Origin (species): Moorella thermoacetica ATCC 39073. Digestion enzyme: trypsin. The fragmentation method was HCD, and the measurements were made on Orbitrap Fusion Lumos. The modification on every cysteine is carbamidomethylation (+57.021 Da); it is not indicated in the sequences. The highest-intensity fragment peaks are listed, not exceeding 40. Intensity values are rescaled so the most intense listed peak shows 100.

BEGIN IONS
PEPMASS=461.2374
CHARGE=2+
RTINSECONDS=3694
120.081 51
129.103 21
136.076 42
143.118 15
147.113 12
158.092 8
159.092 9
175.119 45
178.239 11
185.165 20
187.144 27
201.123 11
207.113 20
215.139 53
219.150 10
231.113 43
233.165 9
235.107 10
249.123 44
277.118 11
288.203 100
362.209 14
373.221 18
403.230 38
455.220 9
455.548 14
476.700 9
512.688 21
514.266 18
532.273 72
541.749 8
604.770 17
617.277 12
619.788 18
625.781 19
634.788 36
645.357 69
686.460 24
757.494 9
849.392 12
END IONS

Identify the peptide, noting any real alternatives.
- EFLEDLR	firm

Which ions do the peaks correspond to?
y1 (175.119); y2 (288.203); y3 (403.230); y4 (532.273); y5 (645.357); b2 (277.118); y1-NH3 (158.092); y4-H2O (514.266); a2 (249.123); a3 (362.209); Imm-F (120.081)

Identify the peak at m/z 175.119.
That peak, m/z 175.119, is y1: the last residue (R), charge 1+.

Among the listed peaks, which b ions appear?
b2.

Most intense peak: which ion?
That peak, m/z 288.203, is y2: the last 2 residues (LR), charge 1+.

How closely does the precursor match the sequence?
Calc. m/z 461.2374, error -0.1 ppm.